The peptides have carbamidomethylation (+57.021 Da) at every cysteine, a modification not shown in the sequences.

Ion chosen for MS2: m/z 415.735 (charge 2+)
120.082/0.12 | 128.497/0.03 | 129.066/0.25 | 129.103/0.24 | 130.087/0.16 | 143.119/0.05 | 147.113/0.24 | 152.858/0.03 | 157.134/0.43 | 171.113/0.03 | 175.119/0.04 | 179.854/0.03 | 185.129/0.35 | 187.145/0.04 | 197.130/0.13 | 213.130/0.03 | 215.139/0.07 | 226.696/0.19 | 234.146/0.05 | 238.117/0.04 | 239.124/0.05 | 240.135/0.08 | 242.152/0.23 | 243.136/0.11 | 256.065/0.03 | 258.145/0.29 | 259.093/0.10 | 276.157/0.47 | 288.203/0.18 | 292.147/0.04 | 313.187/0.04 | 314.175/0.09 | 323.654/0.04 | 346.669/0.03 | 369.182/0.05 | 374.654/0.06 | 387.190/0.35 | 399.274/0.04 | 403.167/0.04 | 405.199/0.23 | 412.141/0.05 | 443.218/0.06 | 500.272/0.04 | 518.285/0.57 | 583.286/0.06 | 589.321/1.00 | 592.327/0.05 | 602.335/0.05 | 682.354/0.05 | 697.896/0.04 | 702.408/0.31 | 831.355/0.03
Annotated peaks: y1 +K = 147.113, y2 +E = 276.157, y3 +E = 405.199, y4 +L = 518.285, y5 +A = 589.321, y6 +L = 702.408, b2 +GA = 129.066, b3 +L = 242.152, b4 +A = 313.187, y1-H2O = 129.103, y1-NH3 = 130.087, y2-H2O = 258.145, y3-H2O = 387.190, y4-H2O = 500.272, internal AL-CO = 157.134, internal AL = 185.129, internal LE-CO = 215.139, internal LE = 243.136, internal EE = 259.093, internal ALE = 314.175, internal ALEE = 443.218
Hits:
#1 GALALEEK (confidence 0.99)
Modified residues: none
Molecular formula: C36H63N9O13
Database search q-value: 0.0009
Taxon: Homo sapiens
Order taken from the database: G1-A2

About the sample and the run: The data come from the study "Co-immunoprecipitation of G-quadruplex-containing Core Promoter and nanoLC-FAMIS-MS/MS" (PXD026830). Sample organism: Homo sapiens. Experimental condition: strain: HEK293T; material: nuclear extract; extract: pull-down with biotinylated G4-containing core promoter DNA; treatment: vehicle (DMSO). Proteins were subjected to digestion with trypsin. Acquisition: HCD on Orbitrap Exploris 480.